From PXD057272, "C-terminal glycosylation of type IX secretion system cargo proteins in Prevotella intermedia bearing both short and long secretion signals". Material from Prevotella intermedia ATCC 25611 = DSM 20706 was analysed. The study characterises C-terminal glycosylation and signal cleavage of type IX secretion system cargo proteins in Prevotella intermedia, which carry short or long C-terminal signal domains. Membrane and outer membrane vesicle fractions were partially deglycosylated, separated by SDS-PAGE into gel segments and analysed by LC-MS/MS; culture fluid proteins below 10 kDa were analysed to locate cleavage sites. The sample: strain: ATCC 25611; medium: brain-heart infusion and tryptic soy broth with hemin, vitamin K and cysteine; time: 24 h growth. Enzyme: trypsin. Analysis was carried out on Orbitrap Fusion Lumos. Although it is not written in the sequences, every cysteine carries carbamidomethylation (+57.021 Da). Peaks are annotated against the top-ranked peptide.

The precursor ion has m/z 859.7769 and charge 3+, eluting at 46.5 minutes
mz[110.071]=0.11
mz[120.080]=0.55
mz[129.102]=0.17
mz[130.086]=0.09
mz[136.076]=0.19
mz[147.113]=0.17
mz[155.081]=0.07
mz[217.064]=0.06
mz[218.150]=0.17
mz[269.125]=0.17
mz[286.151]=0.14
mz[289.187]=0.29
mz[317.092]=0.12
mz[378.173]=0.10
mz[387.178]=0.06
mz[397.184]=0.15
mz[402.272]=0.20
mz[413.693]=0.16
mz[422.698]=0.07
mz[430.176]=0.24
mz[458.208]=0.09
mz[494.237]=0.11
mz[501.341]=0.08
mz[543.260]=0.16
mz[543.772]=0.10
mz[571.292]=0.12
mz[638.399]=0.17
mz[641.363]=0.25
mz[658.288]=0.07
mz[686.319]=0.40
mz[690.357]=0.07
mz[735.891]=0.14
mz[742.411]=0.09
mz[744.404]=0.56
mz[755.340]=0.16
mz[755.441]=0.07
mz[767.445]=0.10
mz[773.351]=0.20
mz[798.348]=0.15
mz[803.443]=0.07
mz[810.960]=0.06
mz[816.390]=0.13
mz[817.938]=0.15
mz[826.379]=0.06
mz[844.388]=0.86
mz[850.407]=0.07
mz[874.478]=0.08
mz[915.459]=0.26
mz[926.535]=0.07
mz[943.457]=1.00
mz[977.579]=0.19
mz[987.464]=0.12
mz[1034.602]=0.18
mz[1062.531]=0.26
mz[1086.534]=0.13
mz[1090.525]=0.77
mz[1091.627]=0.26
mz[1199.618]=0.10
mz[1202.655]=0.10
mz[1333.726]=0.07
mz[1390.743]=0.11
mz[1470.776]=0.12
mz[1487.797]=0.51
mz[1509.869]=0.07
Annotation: 147.11 y1 +K | 218.15 y2 +A | 289.19 y3 +A | 402.27 y4 +I | 501.34 y5 +V | 638.40 y6 +H | 767.45 y7 +E | 977.58 y9 +PL | 1034.60 y10 +G | 1091.63 y11 +G | 1333.73 y13 +NQ | 1390.74 y14 +G | 1487.80 y15 +P | 744.40 y15^2 | 817.94 y16^2 +F | 217.06 b2 +M(ox)S(-h2o) | 458.21 b4 +QL | 571.29 b5 +L | 686.32 b6 +D | 773.35 b7 +S | 844.39 b8 +A | 943.46 b9 +V | 1090.53 b10 +F | 129.10 y1-H2O | 130.09 y1-NH3 | 1202.66 y12-NH3 | 1470.78 y15-NH3 | 735.89 y15-NH3^2 | 755.34 b7-H2O | 826.38 b8-H2O | 816.39 a8 | 915.46 a9 | 1062.53 a10 | 155.08 internal-PG | 269.13 internal-PGN | 397.18 internal-PGNQ | 110.07 imm(H) | 120.08 imm(F)
Suggested sequence: M(ox)S(-h2o)QLLDSAVFPGNQGGPLEHVIAAK 80%; or M(ox)SQLLD(-h2o)SAVFPGNQGGPLEHVIAAK 5%
Localization is not certain.
Organism: Prevotella intermedia
Measured neutral mass: 2576.309 Da